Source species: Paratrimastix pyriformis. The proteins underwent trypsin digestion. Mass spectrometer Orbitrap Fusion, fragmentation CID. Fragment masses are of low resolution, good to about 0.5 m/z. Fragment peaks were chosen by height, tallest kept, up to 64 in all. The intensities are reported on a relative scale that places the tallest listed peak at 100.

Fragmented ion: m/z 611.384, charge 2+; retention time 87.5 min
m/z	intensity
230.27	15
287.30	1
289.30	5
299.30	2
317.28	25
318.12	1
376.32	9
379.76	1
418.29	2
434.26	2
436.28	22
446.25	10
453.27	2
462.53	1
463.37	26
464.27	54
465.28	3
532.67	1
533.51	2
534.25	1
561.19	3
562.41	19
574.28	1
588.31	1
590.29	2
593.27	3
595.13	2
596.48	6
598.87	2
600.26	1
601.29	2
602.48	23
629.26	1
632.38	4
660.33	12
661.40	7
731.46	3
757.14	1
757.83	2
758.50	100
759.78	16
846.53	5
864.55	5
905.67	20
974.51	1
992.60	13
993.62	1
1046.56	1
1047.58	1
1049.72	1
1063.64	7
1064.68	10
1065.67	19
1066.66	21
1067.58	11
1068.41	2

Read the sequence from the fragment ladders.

The neutral mass calculated from the precursor m/z 611.384 and charge 2+ is 1220.753 Da.

y-ion ladder, read starting at the C-terminus, from H2O plus a proton (19.018):
y1 376.32: +357.30 = K(+229.16)
y2 463.37: +87.05 = S
y3 562.41: +99.04 = V
y5 758.50: +196.09 = possibly P + V
y6 905.67: +147.17 = F
Last y ion to MH+: 316.09 = S with the terminal +229.16

From a start of one proton (1.007), the b ions read from the N-terminal end:
b1 317.28: +316.27 = S with the terminal +229.16
b2 464.27: +146.99 = F
b4 660.33: +196.06 = possibly P + V
b ion 846.53: +186.20 = possibly W, or A + D, or E + G, or S + V
Last b -> MH+ - H2O (whole peptide): 357.22 = K(+229.16)

From these steps alone: (tmt)-SF(196.06 Da)VSK(tmt).

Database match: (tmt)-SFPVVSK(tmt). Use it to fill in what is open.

196.06 Da is PV, whose residues add up to 196.121.
Total: 1220.753 Da calculated, 1220.753 Da from the precursor.

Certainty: 99%
Ion assignments: 289.30 (a1+); 317.28 (b1+); 376.32 (y1+); 436.28 (a2+); 446.25 (b2-H2O+); 453.27 (y6++); 463.37 (y2+); 464.27 (b2+); 465.28 (b2+ isotope); 562.41 (y3+); 602.48 (precursor-H2O++); 632.38 (a4+); 660.33 (b4+); 731.46 (a5+); 758.50 (y5+); 846.53 (b6+); 905.67 (y6+)